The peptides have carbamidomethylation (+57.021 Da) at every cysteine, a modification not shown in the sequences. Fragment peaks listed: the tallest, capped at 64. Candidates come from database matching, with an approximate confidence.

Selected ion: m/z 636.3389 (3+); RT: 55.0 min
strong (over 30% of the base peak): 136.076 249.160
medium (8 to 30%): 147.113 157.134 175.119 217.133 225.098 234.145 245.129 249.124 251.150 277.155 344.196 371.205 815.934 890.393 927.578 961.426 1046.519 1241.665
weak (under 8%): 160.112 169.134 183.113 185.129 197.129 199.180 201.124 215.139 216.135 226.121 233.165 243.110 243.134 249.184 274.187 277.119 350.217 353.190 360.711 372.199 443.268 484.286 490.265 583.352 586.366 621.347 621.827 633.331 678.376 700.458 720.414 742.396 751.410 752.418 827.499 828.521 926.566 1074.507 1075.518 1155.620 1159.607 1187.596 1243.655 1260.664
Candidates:
1) YLEFISDAIIHVLHSK plus a sodium ion in place of a proton (+21.982 Da), site not determined (prob. 0.90)
Protein: Myoglobin (MB, P68082)
Ion assignments: 136.076 -> Imm-Y; 147.113 -> y1; 157.134 -> int AI-CO; 183.113 -> int IS-H2O; 185.129 -> int AI; 201.124 -> int IS; 215.139 -> int LE-CO; 216.135 -> y2-H2O; 225.098 -> int HS; 234.145 -> y2; 243.134 -> int LE; 249.124 -> int EF-CO; 249.160 -> a2; 251.150 -> int IH; 277.119 -> int EF; 277.155 -> b2; 350.217 -> int IHV; 353.190 -> y3-H2O; 360.711 -> y6++; 371.205 -> y3; 484.286 -> y4; 583.352 -> y5; 720.414 -> y6; 742.396 -> y13-H2O++; 751.410 -> y13++; 815.934 -> y14++; 890.393 -> b7; 961.426 -> b8; 1046.519 -> a9; 1074.507 -> b9; 1075.518 -> b9 iso1; 1159.607 -> a10; 1187.596 -> b10; 1241.665 -> y11

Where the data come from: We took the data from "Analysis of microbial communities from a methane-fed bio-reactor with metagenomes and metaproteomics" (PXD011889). Microbial communities from a methane-fed bioreactor using selenate as the electron acceptor were studied to link community members to methane oxidation and selenate reduction. Metagenomes from biological replicates served as the protein database for metaproteomic detection of expressed proteins. Sample details: organism: bioreactor microbial community (Methylocystis, Pseudoxanthomonas, Meiothermus); treatment: methane with selenate as electron acceptor. The digestion used trypsin. Spectra were acquired by HCD fragmentation; the instrument was Q Exactive Plus.